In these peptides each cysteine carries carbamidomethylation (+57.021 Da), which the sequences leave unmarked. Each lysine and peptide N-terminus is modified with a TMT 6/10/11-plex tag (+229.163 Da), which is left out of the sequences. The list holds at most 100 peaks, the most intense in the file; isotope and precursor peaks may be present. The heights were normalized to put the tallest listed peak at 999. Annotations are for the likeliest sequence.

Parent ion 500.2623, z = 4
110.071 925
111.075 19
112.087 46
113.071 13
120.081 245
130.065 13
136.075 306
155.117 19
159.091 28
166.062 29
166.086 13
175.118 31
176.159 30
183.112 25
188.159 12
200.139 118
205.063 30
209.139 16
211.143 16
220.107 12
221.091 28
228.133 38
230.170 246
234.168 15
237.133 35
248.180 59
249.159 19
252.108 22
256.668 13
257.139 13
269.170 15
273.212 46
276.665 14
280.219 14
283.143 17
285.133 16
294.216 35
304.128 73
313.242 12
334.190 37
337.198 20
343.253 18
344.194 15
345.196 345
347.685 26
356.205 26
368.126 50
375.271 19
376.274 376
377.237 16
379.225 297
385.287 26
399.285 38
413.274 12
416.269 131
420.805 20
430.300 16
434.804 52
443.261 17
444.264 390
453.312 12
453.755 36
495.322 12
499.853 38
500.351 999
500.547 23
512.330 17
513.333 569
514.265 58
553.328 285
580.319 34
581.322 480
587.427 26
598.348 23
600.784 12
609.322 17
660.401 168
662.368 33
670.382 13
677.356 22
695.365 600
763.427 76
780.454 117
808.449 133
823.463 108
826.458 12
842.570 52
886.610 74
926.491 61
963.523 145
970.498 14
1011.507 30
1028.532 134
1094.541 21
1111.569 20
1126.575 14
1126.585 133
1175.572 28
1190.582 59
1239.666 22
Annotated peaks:
  110.071 Imm-H
  111.075 Imm-H 13C
  120.081 Imm-F
  136.075 Imm-Y
  200.139 internal NI-CO
  205.063 internal GM[+15.9949]
  209.139 internal VH-CO
  221.091 internal YG
  228.133 internal NI
  230.170 intact tag
  237.133 internal VH
  252.108 internal HN
  257.139 internal FH-CO
  285.133 internal FH
  345.196 b1
  368.126 internal YGM[+15.9949]
  376.274 y1
  416.269 a2
  444.264 b2
  495.322 y2-H2O
  513.333 y2
  514.265 y6++
  553.328 a3
  581.322 b3
  660.401 y3
  677.356 b4-H2O
  695.365 b4
  780.454 a5
  808.449 b5
  823.463 y4
  963.523 y6-CH4SO
  970.498 y5
  1011.507 b7-NH3
  1028.532 b7
  1111.569 b8-CH4SO
  1126.585 y7-CH4SO
  1175.572 b8
  1190.582 y7
  1239.666 y8-CH4SO
Sequence: DVHNIYGM[+15.9949]YFHK
Probability: 99%
Elemental formula: C87[13C]8H138N20[15N]2O23S; Theoretical neutral mass: 1997.0235 Da; Intensity explained: 69%; Bonds covered: 11 of 11; Protein match: Glucosidase II subunit alpha (NEMVEDRAFT_v1g238696, A7RJ81); Residues: 511-522; Organism: Nematostella vectensis; Measured neutral mass: 1997.020 Da; Residues whose order the peaks leave open: none

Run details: The material is from Nematostella vectensis. Enzymatic digestion was performed using trypsin. These spectra were measured on Q Exactive.